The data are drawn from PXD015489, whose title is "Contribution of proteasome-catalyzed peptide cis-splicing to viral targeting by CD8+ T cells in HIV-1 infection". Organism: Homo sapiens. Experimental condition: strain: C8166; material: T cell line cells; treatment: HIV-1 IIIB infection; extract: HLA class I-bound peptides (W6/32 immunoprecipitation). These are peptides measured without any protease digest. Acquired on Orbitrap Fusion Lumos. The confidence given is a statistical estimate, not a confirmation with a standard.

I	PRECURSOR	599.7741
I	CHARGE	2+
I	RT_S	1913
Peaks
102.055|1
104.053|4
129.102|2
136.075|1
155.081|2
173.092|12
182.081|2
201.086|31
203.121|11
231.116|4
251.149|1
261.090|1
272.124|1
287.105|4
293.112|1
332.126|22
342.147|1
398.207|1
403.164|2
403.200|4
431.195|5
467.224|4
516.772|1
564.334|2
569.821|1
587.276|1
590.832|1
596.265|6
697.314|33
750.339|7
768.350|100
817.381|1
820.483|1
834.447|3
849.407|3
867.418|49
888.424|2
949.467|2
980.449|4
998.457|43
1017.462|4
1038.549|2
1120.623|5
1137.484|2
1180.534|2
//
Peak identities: 182.081 (y1), 467.224 (y3), 596.265 (y4), 697.314 (y5), 768.350 (y6), 867.418 (y7), 998.457 (y8), 201.086 (b2), 332.126 (b3), 431.195 (b4), 888.424 (b8), 1017.462 (b9), 293.112 (y2-H2O), 750.339 (y6-H2O), 849.407 (y7-H2O), 980.449 (y8-H2O), 173.092 (a2), 403.200 (a4), 203.121 (int MV-CO), 231.116 (int MV), 261.090 (int EM), 102.055 (imm E), 104.053 (imm M), 136.075 (imm Y)
Proposed peptide: AEMVATEREY 0.99
Modified residues: none
Backbone bonds with an ion: 8 of 9
Protein's organism: Homo sapiens
Neutral mass: 1197.534 Da